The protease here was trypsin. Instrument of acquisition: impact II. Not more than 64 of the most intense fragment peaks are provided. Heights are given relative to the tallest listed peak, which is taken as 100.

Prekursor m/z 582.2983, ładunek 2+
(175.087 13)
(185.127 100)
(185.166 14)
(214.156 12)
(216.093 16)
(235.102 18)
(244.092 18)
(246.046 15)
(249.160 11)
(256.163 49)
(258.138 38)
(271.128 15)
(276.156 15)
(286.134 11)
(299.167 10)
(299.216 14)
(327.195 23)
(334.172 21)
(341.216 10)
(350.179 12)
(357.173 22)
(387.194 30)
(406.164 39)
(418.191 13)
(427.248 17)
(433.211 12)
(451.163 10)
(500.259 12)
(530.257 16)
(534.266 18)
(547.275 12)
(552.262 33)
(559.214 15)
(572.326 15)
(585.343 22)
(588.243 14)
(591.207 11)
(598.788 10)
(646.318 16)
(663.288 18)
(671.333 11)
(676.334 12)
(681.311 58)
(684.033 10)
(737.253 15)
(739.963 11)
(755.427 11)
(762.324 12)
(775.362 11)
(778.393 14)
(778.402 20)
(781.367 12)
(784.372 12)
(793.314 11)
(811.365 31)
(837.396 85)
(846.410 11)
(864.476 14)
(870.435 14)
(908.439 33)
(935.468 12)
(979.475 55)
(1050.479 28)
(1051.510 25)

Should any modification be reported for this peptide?
No, none to report.

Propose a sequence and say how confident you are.
LAAAGVEFEEK (confidence 0.99)

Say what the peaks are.
185.127 b2 | 256.163 b3 | 276.156 y2 | 387.194 y3-H2O | 534.266 y4-H2O | 552.262 y4 | 663.288 y5-H2O | 681.311 y5 | 837.396 y7 | 870.435 b9-H2O | 908.439 y8 | 979.475 y9

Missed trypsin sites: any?
None were missed.

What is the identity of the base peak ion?
The signal at m/z 185.127 is annotated b2: the first 2 residues (LA), charge 1+.